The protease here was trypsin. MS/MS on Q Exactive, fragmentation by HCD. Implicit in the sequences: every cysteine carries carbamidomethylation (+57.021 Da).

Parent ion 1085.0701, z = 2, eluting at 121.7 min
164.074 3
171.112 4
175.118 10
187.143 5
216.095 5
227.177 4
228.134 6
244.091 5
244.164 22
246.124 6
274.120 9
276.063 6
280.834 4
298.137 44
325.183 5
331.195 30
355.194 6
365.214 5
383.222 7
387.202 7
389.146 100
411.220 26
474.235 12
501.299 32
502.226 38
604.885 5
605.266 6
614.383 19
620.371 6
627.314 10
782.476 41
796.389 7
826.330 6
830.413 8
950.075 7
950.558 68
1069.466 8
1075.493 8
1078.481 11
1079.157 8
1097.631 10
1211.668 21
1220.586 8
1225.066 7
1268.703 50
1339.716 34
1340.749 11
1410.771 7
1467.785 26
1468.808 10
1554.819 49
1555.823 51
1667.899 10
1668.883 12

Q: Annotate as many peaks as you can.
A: 171.112 (internal LG), 216.095 (internal SGA), 244.164 (y2), 246.124 (internal CL-CO), 274.120 (internal CL), 276.063 (internal DC), 331.195 (y3), 355.194 (internal GISP), 387.202 (internal CLI), 389.146 (b3), 474.235 (a4), 501.299 (y5), 502.226 (b4), 614.383 (y6), 782.476 (y8), 950.558 (y10), 1097.631 (y11), 1211.668 (y12), 1268.703 (y13), 1339.716 (y14), 1410.771 (y15), 1467.785 (y16), 1554.819 (y17), 1555.823 (y17 iso1), 1667.899 (y18)

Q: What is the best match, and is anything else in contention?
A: IDCLISGAAGNFPAPALGISPK (confident)